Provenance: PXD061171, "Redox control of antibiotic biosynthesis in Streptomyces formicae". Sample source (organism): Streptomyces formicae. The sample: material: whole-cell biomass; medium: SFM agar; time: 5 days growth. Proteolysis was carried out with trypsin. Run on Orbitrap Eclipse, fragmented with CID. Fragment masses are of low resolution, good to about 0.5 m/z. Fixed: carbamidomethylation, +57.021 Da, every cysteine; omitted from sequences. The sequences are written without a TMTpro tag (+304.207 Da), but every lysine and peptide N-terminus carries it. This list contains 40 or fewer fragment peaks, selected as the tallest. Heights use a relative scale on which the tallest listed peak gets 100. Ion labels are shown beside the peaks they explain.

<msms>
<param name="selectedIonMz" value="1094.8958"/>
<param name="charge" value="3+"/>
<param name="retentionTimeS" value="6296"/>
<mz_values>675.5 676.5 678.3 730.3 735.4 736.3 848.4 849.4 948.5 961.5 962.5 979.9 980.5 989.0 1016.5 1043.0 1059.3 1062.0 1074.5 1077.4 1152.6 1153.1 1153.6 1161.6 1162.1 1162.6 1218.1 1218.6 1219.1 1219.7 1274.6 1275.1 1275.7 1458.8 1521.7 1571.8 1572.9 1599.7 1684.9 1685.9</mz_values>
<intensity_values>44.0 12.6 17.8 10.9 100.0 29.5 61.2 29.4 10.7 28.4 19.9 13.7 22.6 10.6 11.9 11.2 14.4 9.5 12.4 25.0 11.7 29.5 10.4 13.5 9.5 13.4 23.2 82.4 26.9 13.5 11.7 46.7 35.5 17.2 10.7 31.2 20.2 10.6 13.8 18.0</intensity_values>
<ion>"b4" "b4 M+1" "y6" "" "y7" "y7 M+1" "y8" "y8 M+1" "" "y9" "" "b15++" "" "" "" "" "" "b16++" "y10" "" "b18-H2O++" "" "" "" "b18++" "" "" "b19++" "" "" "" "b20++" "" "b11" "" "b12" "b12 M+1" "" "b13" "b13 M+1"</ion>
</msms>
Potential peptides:
  VDGVPLTDEEVILNCYSLILGGDETTR | 90%
Chemical formula: C136[13C]7H233N33[15N]2O50S
Calculated mass: 3281.6662 Da
Share of listed intensity explained: 64%
Cleavages seen: 11 of 26
Protein: Putative cytochrome P450 hydroxylase (KY5_0913, A0A291Q2F7)
Location: 228-254
Organism: Streptomyces formicae
Observed mass: 3281.666 Da
Residues the ladder does not order: V1-V4, P5-V11, N14-C15, G22-R27